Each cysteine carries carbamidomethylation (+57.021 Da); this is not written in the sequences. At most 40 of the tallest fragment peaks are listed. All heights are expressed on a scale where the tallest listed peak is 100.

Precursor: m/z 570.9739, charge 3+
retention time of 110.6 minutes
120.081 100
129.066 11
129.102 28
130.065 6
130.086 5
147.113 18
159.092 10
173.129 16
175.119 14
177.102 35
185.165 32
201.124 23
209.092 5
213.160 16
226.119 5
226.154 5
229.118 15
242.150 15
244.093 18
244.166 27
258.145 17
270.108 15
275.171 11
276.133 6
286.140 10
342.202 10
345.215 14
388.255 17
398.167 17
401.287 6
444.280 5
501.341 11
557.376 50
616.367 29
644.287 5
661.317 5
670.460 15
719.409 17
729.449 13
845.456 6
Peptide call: TVDQAEPGDQLGVLLR
Certainty: good
Mass error: +3.0 ppm
Matched intensity: 19%
Bond coverage: 6 of 15
Precursor neutral mass: 1709.900 Da
Residues the ladder does not order: T1-V2, D3-E6, P7-Q10, G12-V13
Peak identities: y1 (175.119), y3 (401.287), y5 (557.376), y6 (670.460), b2 (201.124), b6 (644.287), a2 (173.129)
Further peaks fit a co-eluting peptide: VLNKFDAGFFQVTPK/3 at m/z 570.98, with y1 (147.113), b2 (213.160), y2 (244.166), y3 (345.215), y4 (444.280), y6 (719.409), b8 (845.456)

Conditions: Sampled organism(s): Caenorhabditis elegans. Digestion was done with trypsin. The instrument was Q Exactive HF, and the fragmentation method was HCD.